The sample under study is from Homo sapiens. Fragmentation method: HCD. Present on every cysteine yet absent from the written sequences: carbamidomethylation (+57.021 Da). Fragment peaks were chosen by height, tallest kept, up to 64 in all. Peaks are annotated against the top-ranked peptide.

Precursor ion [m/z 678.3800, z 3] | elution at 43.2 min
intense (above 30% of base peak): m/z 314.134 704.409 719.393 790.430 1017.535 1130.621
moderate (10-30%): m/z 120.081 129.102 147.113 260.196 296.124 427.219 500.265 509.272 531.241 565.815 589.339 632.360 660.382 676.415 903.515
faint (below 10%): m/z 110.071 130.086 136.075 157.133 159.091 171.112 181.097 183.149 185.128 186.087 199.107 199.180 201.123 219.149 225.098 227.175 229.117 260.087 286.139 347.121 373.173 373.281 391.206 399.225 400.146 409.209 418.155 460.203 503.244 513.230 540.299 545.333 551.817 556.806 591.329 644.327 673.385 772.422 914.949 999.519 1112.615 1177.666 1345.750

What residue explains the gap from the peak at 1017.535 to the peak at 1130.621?
Difference 113.086, in line with leucine or isoleucine (L/I) (residue mass 113.084).

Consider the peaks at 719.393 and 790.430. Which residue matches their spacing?
The peaks are 71.037 apart, matching alanine (A) with residue mass 71.037.

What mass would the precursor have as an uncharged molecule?
Mass (neutral) 2032.118 Da, computed as (m/z − 1.00728) × 3.

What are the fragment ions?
{"120.08": "imm F", "129.10": "y1-18", "130.09": "y1-17", "147.11": "y1", "157.13": "int(IA-28)", "171.11": "int(PT-28)", "181.10": "int(PT-18)", "185.13": "int(IA)", "199.11": "int(PT)", "199.18": "int(LI-28)", "201.12": "int(VT)", "227.18": "int(LI)", "229.12": "int(DL)", "260.09": "int(SGD)", "260.20": "y2", "286.14": "int(GDI)", "296.12": "int(PTD-18)", "314.13": "int(PTD)", "347.12": "int(SSGD)", "373.17": "int(SGDI)", "373.28": "y3", "391.21": "b3", "399.23": "int(GDII)", "427.22": "int(IPTD)", "500.27": "b9-18^2", "509.27": "b9^2", "540.30": "int(PTDLI)", "545.33": "y5", "556.81": "b10-18^2", "565.82": "b10^2", "591.33": "b5", "632.36": "y6", "676.42": "a6", "704.41": "b6", "719.39": "y7", "790.43": "y8", "903.52": "y9", "999.52": "b9-18", "1017.54": "b9", "1112.62": "b10-18", "1130.62": "b10"}

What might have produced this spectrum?
  SFRVTIPTDLIASSGDIIK [99%]